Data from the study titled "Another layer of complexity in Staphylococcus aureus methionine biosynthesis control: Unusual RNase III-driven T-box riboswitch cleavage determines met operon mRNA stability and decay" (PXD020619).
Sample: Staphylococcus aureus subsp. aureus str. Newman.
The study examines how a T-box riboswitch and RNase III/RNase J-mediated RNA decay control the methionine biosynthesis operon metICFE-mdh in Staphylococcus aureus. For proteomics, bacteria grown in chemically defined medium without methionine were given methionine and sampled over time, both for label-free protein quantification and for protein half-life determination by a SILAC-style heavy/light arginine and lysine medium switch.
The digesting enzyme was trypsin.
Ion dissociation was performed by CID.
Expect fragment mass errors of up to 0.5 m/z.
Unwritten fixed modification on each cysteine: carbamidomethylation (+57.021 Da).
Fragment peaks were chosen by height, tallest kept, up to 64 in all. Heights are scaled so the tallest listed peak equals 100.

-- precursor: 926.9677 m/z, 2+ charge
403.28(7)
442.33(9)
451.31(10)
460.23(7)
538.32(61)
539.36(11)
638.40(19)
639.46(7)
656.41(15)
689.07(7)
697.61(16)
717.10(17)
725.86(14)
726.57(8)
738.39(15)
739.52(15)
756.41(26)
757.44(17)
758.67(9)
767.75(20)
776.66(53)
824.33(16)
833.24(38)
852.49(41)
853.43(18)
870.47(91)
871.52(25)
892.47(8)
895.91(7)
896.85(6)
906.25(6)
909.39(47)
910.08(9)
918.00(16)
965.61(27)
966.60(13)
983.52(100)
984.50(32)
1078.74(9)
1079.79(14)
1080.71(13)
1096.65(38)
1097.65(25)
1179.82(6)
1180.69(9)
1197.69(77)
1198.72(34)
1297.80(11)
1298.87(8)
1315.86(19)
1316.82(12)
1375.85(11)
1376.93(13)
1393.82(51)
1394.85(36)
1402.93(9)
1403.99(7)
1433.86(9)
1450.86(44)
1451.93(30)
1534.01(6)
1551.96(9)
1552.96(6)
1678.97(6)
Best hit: GMLTGPVTILNW[+31.9898]SFER (probable)
Modifications: dioxidation on W12
Monoisotopic mass: 1851.9189 Da
Mass error: +1.0 ppm
Share of listed intensity explained: 79%
Bond coverage: 12 of 15
From protein: 5-methyltetrahydropteroyltriglutamate--homocysteine methyltransferase (metE, A6QE38)
Position in protein: 539-554
Protein's organism: Staphylococcus aureus
Measured neutral mass: 1851.921 Da
Ion assignments: b(4) = 403.28 | b(5)-H2O = 442.33 | y(3) = 451.31 | b(5) = 460.23 | y(4) = 538.32 | b(7)-H2O = 638.40 | b(7)-H2O isotope = 639.46 | b(7) = 656.41 | y(11)^2 = 697.61 | y(12)-H2O^2 = 717.10 | y(12)^2 = 725.86 | y(5)-H2O = 738.39 | y(5) = 756.41 | y(13)^2 = 776.66 | y(14)^2 = 833.24 | b(9)-H2O = 852.49 | y(6) = 870.47 | y(6) isotope = 871.52 | precursor-H2O^2 = 918.00 | b(10)-H2O = 965.61 | b(10)-H2O isotope = 966.60 | y(7) = 983.52 | y(7) isotope = 984.50 | y(8) = 1096.65 | y(9)-H2O = 1179.82 | y(9)-NH3 = 1180.69 | y(9) = 1197.69 | y(9) isotope = 1198.72 | b(12)-H2O = 1297.80 | b(12)-H2O isotope = 1298.87 | b(12) = 1315.86 | b(12) isotope = 1316.82 | y(11)-H2O = 1375.85 | y(11) = 1393.82 | y(11) isotope = 1394.85 | y(12)-NH3 = 1433.86 | y(12) = 1450.86 | y(12) isotope = 1451.93 | y(13)-H2O = 1534.01 | y(13) = 1551.96 | y(13) isotope = 1552.96 | b(15) = 1678.97